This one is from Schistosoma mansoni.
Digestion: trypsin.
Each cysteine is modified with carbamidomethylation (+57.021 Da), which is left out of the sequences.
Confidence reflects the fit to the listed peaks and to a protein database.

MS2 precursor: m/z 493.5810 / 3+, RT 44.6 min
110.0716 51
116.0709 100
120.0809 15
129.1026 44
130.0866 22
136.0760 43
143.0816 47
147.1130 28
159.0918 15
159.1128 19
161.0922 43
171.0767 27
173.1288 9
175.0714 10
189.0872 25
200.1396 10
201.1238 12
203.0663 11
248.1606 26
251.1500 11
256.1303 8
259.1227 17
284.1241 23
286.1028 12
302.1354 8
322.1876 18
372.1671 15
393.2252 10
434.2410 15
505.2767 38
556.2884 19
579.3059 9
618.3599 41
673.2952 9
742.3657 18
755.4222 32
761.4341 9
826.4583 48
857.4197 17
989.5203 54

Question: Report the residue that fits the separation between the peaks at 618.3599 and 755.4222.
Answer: Observed difference: 137.0623. Matching residue: histidine (H). Residue mass: 137.0589.

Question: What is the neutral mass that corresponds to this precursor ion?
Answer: 1477.721 Da, which is the difference m/z − 1.00728 multiplied by 3.

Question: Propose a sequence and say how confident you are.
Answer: STDSVYAHLAWTK [near certain, 99%]

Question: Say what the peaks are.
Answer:
ion	m/z
H immonium	110.0716
y2-NH3²⁺	116.0709
y1-H2O	129.1026
y1-NH3	130.0866
Y immonium	136.0760
y1	147.1130
W immonium	159.0918
a2	161.0922
b2-H2O	171.0767
int. DS-CO	175.0714
b2	189.0872
int. DS	203.0663
y2	248.1606
int. HL	251.1500
int. DSV-H2O	284.1241
b3-H2O	286.1028
int. DSV	302.1354
int. AHL	322.1876
int. YAH	372.1671
int. AHLA	393.2252
y3	434.2410
y4	505.2767
y10-H2O²⁺	579.3059
y5	618.3599
y6	755.4222
y7	826.4583
y8	989.5203

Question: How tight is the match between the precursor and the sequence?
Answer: Using the theoretical m/z of 493.5807, one obtains an error of +0.7 ppm.

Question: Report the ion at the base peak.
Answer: Peak at m/z 116.0709, assigned y2-NH3²⁺: the last 2 residues (TK), charge 2+ after loss of ammonia.

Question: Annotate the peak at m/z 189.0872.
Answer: Peak m/z 189.0872 -> b2: the first 2 residues (ST), charge 1+.